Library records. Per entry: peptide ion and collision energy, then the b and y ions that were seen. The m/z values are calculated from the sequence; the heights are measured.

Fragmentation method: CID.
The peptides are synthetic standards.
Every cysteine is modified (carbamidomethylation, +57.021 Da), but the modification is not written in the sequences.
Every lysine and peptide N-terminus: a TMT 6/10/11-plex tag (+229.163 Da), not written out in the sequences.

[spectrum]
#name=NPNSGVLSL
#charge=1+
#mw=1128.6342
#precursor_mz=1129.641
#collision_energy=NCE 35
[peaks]
344.213|17 [b1],
441.266|2 [b2],
555.309|9 [b3],
575.340|1 [y6],
642.341|14 [b4],
699.362|32 [b5],
786.436|69 [y8],
798.431|84 [b6],
911.515|100 [b7],
998.547|62 [b8]

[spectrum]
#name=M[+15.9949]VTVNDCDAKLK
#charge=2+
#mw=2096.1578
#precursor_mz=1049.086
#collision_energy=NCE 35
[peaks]
376.276|14 [y1],
377.206|5 [b1],
476.274|4 [b2],
489.360|7 [y2],
577.322|5 [b3],
596.860|13 [y6(2+)],
654.373|1 [y7(2+)],
676.390|6 [b4],
711.395|4 [y8(2+)],
760.929|5 [y9(2+)],
790.433|4 [b5],
804.910|3 [b10(2+)],
811.453|4 [y10(2+)],
846.618|9 [y3],
861.452|12 [b11(2+)],
905.460|37 [b6],
917.655|100 [y4],
1032.682|21 [y5],
1180.518|45 [b8],
1192.712|63 [y6],
1251.555|3 [b9],
1307.739|10 [y7],
1421.782|22 [y8],
1520.851|8 [y9],
1608.813|4 [b10],
1621.898|10 [y10],
1720.967|15 [y11],
1721.897|8 [b11]

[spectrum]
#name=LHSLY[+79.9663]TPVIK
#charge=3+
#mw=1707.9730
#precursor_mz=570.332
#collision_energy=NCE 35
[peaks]
340.718|3 [b4(2+)],
343.254|47 [b1],
376.276|51 [y1],
393.768|11 [y5(2+)],
462.233|38 [b5(2+)],
480.313|6 [b2],
489.360|100 [y2],
512.757|40 [b6(2+)],
515.283|2 [y6(2+)],
561.283|12 [b7(2+)],
588.428|14 [y3],
610.818|75 [b8(2+)],
615.341|2 [y8(2+)],
667.360|16 [b9(2+)],
680.429|3 [b4],
685.481|51 [y4],
786.529|7 [y5],
923.459|8 [b5],
1024.507|21 [b6],
1029.558|2 [y6]

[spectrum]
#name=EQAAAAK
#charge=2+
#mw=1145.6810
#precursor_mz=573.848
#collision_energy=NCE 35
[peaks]
330.716|38 [y5(2+)],
359.213|87 [b1],
376.276|89 [y1],
447.313|79 [y2],
487.271|94 [b2],
518.350|91 [y3],
558.308|100 [b3],
589.387|91 [y4],
629.346|93 [b4],
660.424|91 [y5],
700.383|80 [b5],
771.420|94 [b6],
788.483|94 [y6]